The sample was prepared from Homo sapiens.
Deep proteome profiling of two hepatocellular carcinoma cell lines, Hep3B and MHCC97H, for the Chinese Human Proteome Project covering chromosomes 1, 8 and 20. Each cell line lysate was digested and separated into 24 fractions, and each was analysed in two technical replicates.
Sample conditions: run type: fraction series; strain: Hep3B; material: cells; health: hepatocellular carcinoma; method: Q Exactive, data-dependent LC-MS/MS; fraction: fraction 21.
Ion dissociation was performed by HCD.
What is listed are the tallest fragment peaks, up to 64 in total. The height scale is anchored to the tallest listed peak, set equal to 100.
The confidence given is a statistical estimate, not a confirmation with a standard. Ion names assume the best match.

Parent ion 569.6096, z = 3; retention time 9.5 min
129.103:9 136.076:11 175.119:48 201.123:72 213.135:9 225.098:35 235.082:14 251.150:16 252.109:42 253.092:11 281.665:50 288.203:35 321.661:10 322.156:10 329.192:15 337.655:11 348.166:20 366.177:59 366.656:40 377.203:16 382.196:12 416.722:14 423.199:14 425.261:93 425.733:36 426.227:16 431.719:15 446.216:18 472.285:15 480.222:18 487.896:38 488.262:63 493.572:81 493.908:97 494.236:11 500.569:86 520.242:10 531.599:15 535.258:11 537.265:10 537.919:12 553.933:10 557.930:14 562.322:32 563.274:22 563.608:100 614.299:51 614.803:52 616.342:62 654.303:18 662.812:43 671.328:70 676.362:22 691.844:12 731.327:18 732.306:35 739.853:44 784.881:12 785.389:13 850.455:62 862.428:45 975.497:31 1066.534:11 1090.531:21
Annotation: 175.119 is y1 +R | 288.203 is y2 +L | 425.261 is y3 +H | 213.135 is y3 2+ | 562.322 is y4 +H | 281.665 is y4 2+ | 676.362 is y5 +N | 862.428 is y7 +GE | 431.719 is y7 2+ | 488.262 is y8 2+ +L | 1090.531 is y9 +D | 614.299 is y10 2+ +H | 671.328 is y11 2+ +N | 739.853 is y12 2+ +H | 493.572 is y12 3+ | 366.177 is b3 +DLH | 480.222 is b4 +N | 732.306 is b6 +HD | 366.656 is b6 2+ | 423.199 is b7 2+ +L | 537.265 is y9-NH3 2+ | 662.812 is y11-NH3 2+ | 348.166 is b3-H2O | 201.123 is a2 | 563.608 is precursor-H2O 3+ | 251.150 is internal LH | 252.109 is internal HN | 253.092 is internal HD | 493.908 is y12 3+ iso1 | 614.803 is y10 2+ iso1
Peptide call: DLHNHDLGENHHLR
Chance of being right: 0.99
Alternative assignments: none found
Mods: none | Elemental formula: C71H107N27O23 | Monoisotopic mass: 1705.8033 Da | Precursor mass error: +2.1 ppm | Matched intensity: 65% | Cleavages seen: 11 of 13 | Species: Homo sapiens
Further peaks fit a co-eluting peptide: HSVSTQSEPHGSPISR, charge 3, m/z 569.28; its peaks: 225.098 is b2 | 472.285 is y4 | 616.342 is y6 | 850.455 is y8 | 1066.534 is y10